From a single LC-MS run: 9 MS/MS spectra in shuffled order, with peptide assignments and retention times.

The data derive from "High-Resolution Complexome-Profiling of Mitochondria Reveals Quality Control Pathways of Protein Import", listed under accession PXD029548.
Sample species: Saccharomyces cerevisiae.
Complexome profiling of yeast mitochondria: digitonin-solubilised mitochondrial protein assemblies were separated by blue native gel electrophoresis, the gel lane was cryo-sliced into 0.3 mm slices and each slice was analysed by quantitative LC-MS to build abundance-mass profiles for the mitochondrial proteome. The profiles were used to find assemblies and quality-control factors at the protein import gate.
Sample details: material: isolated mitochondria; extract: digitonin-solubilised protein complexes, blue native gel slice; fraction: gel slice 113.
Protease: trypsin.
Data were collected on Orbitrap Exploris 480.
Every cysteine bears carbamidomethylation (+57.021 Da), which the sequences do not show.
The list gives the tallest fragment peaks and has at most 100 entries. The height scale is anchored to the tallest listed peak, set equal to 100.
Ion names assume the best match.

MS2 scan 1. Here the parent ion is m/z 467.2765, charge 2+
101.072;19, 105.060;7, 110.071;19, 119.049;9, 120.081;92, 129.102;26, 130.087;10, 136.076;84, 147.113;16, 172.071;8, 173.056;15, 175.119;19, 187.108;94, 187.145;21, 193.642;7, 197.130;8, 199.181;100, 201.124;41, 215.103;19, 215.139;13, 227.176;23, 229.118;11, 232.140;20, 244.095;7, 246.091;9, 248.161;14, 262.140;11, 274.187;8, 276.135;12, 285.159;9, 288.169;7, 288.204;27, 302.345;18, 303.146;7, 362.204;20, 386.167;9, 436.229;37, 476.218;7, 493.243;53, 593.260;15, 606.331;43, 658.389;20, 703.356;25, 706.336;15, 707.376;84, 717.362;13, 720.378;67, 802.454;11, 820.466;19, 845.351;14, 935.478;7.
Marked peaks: 147.113 y1, 248.161 y2, 362.204 y3, 493.243 y4, 606.331 y5, 707.376 y6, 820.466 y7, 227.176 b2, 129.102 y1-H2O, 130.087 y1-NH3, 476.218 y4-NH3, 802.454 y7-H2O, 199.181 a2
Sequences that fit:
1. LLTIMNTK (0.99)
Recorded at 65.6 min

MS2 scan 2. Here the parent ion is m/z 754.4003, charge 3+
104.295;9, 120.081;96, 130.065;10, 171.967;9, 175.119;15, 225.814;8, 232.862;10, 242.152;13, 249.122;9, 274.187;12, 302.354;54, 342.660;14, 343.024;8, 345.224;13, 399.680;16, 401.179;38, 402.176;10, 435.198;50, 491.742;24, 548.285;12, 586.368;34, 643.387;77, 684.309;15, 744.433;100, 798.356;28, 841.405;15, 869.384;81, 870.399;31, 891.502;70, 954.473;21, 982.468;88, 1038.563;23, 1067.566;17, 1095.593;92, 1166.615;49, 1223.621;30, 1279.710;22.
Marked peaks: 175.119 y1, 274.187 y2, 345.224 y3, 586.368 y6, 643.387 y7, 744.433 y8, 891.502 y9, 1038.563 y10, 1095.593 y11, 1279.710 y13, 401.179 b3, 684.309 b5, 342.660 b5^2, 798.356 b6, 399.680 b6^2, 869.384 b7, 435.198 b7^2, 982.468 b8, 491.742 b8^2, 548.285 b9^2, 1166.615 b10, 1223.621 b11, 954.473 a8, 242.152 internal-IAG, 249.122 internal-FT, 120.081 imm. F
Sequences that fit:
1. REDPWNAIIAGFFTGGALAVR (0.99)
Recorded at 111.8 min

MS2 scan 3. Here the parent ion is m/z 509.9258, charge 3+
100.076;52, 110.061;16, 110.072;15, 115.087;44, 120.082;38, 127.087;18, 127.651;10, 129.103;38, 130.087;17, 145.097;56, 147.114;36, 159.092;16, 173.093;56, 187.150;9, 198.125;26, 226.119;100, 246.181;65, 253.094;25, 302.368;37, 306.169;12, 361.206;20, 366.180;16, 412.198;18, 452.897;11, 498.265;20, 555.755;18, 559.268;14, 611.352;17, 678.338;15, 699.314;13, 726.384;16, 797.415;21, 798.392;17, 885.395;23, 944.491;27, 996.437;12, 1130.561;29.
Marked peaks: 147.114 y1, 246.181 y2, 361.206 y3, 498.265 y4, 611.352 y5, 726.384 y6, 797.415 y7, 944.491 y8, 1130.561 y9, 678.338 y11^2, 173.093 b2, 129.103 y1-H2O, 130.087 y1-NH3, 145.097 a2, 198.125 internal-PQ-CO, 226.119 internal-PQ, 253.094 internal-HD, 412.198 internal-PQW, 559.268 internal-PQWF, 110.072 imm. H, 120.082 imm. F, 159.092 imm. W
Sequences that fit:
1. ATPQWFADLHDVK (0.99)
Recorded at 85.2 min

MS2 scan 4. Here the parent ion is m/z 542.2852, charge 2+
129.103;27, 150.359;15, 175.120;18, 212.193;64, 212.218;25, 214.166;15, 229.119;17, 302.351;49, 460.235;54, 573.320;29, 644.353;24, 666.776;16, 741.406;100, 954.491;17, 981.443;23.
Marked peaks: 175.120 y1, 460.235 y4, 573.320 y5, 644.353 y6, 741.406 y7, 229.119 b2
Sequences that fit:
1. LDNPAIGPMR (0.99)
Recorded at 59.3 min

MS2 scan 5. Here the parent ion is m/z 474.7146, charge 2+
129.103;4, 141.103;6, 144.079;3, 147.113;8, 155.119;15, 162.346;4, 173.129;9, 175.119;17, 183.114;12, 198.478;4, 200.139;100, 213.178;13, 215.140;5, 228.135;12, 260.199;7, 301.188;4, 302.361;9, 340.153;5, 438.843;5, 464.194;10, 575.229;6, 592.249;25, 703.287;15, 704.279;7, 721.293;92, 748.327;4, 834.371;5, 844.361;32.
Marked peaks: 175.119 y1, 464.194 y3, 592.249 y4, 721.293 y5, 834.371 y6, 228.135 b2, 575.229 y4-NH3, 703.287 y5-H2O, 704.279 y5-NH3, 340.153 b3-NH3, 200.139 a2
Sequences that fit:
1. NIEQCER (0.99)
Recorded at 22.7 min

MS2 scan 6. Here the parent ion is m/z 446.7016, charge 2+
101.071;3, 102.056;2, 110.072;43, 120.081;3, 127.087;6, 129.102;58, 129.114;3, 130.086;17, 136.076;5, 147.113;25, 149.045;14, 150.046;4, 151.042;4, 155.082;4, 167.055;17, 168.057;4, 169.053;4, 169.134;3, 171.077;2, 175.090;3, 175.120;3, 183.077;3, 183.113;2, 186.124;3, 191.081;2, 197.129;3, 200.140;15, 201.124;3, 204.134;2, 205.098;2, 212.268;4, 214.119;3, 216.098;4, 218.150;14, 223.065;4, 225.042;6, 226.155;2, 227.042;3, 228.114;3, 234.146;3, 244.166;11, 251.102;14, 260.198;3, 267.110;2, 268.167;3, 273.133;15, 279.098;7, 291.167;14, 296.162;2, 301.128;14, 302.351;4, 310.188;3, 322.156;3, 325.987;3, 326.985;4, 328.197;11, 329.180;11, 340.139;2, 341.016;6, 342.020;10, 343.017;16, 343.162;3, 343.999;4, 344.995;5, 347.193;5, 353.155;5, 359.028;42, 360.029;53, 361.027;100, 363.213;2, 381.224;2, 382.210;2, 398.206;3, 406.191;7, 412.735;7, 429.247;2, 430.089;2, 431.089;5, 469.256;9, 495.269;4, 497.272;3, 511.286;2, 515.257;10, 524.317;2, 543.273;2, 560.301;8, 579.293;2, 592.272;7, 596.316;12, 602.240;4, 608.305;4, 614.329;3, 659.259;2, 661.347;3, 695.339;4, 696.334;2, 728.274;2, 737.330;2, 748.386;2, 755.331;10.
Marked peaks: 147.113 y1, 234.146 y2, 291.167 y3, 406.191 y4, 592.272 y5, 755.331 y6, 301.128 b2, 602.240 b4, 659.259 b5, 129.102 y1-H2O, 130.086 y1-NH3, 737.330 y6-H2O, 728.274 b6-H2O, 273.133 a2, 110.072 imm. H, 136.076 imm. Y
Sequences that fit:
1. HYWDGSK (0.99)
Recorded at 38.2 min

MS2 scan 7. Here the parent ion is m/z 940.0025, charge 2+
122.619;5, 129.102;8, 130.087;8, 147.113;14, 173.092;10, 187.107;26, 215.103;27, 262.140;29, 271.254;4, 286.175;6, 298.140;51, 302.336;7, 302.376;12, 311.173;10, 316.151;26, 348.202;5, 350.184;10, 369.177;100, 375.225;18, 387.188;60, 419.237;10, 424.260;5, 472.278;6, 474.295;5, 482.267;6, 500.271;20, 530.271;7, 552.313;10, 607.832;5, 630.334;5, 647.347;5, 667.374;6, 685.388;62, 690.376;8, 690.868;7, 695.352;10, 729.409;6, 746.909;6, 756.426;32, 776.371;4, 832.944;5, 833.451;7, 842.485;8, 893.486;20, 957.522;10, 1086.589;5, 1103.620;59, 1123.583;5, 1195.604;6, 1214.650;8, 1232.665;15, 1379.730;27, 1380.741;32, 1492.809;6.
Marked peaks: 147.113 y1, 262.140 y2, 375.225 y3, 474.295 y4, 685.388 y6, 756.426 y7, 893.486 y8, 1103.620 y10, 552.313 y10^2, 1232.665 y11, 1379.730 y12, 690.376 y12^2, 1492.809 y13, 746.909 y13^2, 832.944 y15^2, 215.103 b2, 316.151 b3, 387.188 b4, 500.271 b5, 647.347 b6, 1123.583 b10, 129.102 y1-H2O, 130.087 y1-NH3, 667.374 y6-H2O, 1086.589 y10-NH3, 1214.650 y11-H2O, 607.832 y11-H2O^2, 298.140 b3-H2O, 369.177 b4-H2O, 482.267 b5-H2O, 187.107 a2, 472.278 a5, 173.092 internal-TA, 286.175 internal-TAI, 311.173 internal-PNV, 348.202 internal-PLH, 630.334 internal-PLHAPN, 833.451 y15^2 13C, 1380.741 y12 13C
Sequences that fit:
1. DVTAIFEPLHAPNVIDK (0.99)
Recorded at 100.5 min

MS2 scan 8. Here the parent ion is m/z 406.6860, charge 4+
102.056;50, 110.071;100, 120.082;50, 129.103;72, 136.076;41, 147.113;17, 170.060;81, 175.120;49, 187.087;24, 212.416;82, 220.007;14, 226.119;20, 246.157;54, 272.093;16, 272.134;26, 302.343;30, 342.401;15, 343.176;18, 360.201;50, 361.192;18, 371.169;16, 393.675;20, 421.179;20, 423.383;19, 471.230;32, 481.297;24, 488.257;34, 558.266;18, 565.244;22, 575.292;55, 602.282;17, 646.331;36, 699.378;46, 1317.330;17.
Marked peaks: 175.120 y1, 246.157 y2, 360.201 y3, 488.257 y4, 575.292 y5, 646.331 y6, 421.179 b7^2, 343.176 y3-NH3, 471.230 y4-NH3, 558.266 y5-NH3, 102.056 imm. E, 110.071 imm. H, 120.082 imm. F
Sequences that fit:
1. M(ox)SSDKFEHASQNAR (0.99)
Recorded at 24.9 min

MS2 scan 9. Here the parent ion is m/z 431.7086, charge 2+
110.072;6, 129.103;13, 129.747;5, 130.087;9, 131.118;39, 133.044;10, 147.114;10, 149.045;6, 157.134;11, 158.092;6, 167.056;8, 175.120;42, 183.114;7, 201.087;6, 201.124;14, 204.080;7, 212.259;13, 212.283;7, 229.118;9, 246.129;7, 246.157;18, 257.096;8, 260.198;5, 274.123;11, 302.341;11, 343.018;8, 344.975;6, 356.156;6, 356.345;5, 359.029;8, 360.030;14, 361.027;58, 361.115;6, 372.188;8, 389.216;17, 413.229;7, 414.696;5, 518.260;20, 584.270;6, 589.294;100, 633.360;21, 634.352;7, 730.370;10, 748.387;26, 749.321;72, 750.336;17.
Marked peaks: 175.120 y1, 389.216 y3, 518.260 y4, 589.294 y5, 749.321 y6, 274.123 b2, 158.092 y1-NH3, 372.188 y3-NH3, 246.129 a2, 133.044 imm. C(cam)
Sequences that fit:
1. ICAEVDR (0.99)
Recorded at 31.7 min